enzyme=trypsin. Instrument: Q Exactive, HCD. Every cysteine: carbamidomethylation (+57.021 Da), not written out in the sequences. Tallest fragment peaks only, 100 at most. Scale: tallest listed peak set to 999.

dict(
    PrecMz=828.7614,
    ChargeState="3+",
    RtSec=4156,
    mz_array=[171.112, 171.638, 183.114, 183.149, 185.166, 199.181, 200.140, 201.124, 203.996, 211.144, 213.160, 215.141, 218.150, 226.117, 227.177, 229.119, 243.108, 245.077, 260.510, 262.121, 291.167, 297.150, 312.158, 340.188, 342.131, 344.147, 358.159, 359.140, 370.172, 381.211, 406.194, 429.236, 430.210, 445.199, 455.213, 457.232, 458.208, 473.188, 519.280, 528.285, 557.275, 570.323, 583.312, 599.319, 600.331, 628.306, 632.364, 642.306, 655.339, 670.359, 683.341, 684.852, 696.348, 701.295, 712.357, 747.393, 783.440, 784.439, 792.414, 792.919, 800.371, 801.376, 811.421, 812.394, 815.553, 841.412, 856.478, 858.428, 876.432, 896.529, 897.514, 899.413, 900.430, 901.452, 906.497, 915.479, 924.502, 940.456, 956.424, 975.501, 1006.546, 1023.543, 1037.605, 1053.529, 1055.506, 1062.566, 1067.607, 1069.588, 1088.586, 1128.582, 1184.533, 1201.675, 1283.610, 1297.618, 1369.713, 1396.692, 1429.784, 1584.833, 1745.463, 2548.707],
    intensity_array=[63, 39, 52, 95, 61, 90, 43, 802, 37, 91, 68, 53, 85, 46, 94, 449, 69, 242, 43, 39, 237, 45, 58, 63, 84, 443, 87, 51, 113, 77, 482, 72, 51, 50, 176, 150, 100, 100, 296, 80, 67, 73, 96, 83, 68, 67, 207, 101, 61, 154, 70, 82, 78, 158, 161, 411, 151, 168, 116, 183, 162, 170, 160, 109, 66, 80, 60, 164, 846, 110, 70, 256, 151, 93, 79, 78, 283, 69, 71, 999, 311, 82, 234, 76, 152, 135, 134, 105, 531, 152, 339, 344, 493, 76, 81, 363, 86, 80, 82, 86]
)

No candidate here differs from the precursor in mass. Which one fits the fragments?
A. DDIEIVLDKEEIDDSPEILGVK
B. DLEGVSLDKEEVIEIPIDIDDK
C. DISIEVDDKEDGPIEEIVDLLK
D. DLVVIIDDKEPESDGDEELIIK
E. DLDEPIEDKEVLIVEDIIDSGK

Answer: E

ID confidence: 99%
Assignments:
m/z 291.167: y(3)
m/z 406.194: y(4)
m/z 519.280: y(5)
m/z 632.364: y(6)
m/z 747.393: y(7)
m/z 876.432: y(8)
m/z 975.501: y(9)
m/z 1088.586: y(10)
m/z 1201.675: y(11)
m/z 1429.784: y(13)
m/z 1006.546: y(18)++
m/z 1128.582: y(20)++
m/z 229.119: b(2)
m/z 344.147: b(3)
m/z 473.188: b(4)
m/z 1055.506: b(9)
m/z 1184.533: b(10)
m/z 1283.610: b(11)
m/z 642.306: b(11)++
m/z 1396.692: b(12)
m/z 858.428: y(8)-H2O
m/z 430.210: y(8)-NH3++
m/z 1062.566: y(19)-NH3++
m/z 201.124: a(2)
m/z 183.149: internal-PI-CO
m/z 185.166: internal-VL-CO
m/z 199.181: internal-LI-CO
m/z 211.144: internal-PI
m/z 213.160: internal-VL
m/z 227.177: internal-LI
m/z 245.077: internal-DE
m/z 340.188: internal-EPI
m/z 342.131: internal-DEP
m/z 358.159: internal-LDE
m/z 429.236: internal-IIDS
m/z 455.213: internal-LDEP
m/z 457.232: internal-IVED
m/z 583.312: internal-PIEDK
m/z 712.357: internal-PIEDKE